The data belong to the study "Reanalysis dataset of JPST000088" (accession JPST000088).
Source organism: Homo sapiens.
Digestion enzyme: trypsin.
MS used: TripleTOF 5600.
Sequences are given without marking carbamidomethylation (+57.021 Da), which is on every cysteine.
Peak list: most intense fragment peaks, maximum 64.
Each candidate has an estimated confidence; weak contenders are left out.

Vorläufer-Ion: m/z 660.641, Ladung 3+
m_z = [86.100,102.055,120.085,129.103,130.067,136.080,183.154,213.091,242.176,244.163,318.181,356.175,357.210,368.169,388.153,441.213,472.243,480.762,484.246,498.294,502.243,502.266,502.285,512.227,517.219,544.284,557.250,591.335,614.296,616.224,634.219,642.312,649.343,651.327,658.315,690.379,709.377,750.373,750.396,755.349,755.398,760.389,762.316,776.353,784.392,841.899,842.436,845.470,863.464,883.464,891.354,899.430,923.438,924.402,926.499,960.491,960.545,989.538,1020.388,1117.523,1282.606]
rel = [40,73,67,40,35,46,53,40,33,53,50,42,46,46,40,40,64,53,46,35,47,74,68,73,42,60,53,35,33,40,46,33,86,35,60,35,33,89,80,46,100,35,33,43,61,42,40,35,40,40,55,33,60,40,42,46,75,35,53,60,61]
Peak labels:
ion	m/z
immonium E	102.055
y1-H2O	129.103
y4	318.181
y10-NH3++	472.243
y10++	480.762
y6-H2O	484.246
y6	502.266
b7-H2O	616.224
b7	634.219
y7	649.343
y8	750.373
y9	863.464
b9	891.354
b10	1020.388
What it could be: {"SSGDGTEWAEPITFPSGGGK": 0.90}
Modified residues: none
Molecular formula: C86H126N22O32
Backbone bonds with an ion: 8 of 19
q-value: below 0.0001
Protein: Isoform Alpha of Striatin-3 (STRN3, Q13033-2)
Position in protein: 322-341